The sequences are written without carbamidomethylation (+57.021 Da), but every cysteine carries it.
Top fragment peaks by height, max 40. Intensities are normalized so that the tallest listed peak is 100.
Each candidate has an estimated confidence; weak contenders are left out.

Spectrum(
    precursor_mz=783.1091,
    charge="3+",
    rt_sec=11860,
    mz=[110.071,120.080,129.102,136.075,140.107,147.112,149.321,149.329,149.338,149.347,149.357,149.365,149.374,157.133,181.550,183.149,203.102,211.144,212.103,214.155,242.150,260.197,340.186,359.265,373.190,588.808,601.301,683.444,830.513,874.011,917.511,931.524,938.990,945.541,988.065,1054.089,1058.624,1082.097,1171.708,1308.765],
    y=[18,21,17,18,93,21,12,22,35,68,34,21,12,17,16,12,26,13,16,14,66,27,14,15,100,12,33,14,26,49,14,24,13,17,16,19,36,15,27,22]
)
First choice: K(prop)GMLDPLEVHLLDFPNIVIK (90%)
Mods: propionylation on K1 | Calculated monoisotopic mass: 2346.3021 Da | Matched intensity: 62% | Bond coverage: 14 of 19 | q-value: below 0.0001 | Taxon: Homo sapiens | Order taken from the database: P6-V9, P15-I17
Peak annotations:
- immonium H, 110.071
- immonium F, 120.080
- y1-H2O, 129.102
- y1, 147.112
- a1, 157.133
- PL-CO internal, 183.149
- PL internal, 211.144
- PN internal, 212.103
- a2, 214.155
- b2, 242.150
- y2, 260.197
- PLE internal, 340.186
- y3, 359.265
- b3, 373.190
- b10²⁺, 588.808
- b5, 601.301
- y6, 683.444
- y7, 830.513
- y15²⁺, 874.011
- y16²⁺, 931.524
- y8, 945.541
- y17²⁺, 988.065
- y9, 1058.624
- y19²⁺, 1082.097
- y10, 1171.708
- y11, 1308.765

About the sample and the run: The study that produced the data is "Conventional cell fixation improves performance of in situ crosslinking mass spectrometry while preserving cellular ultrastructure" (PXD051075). Organisms in this study: Escherichia coli and Homo sapiens. Conditions of this sample: strain: A549; material: cells; treatment: no fixation; dose: 1 mM labeling reagent; time: 30 min labeling; medium: Ham's F-12K with 10% FBS. Digested with trypsin. Fragmentation was carried out by HCD, with Orbitrap Eclipse as the instrument.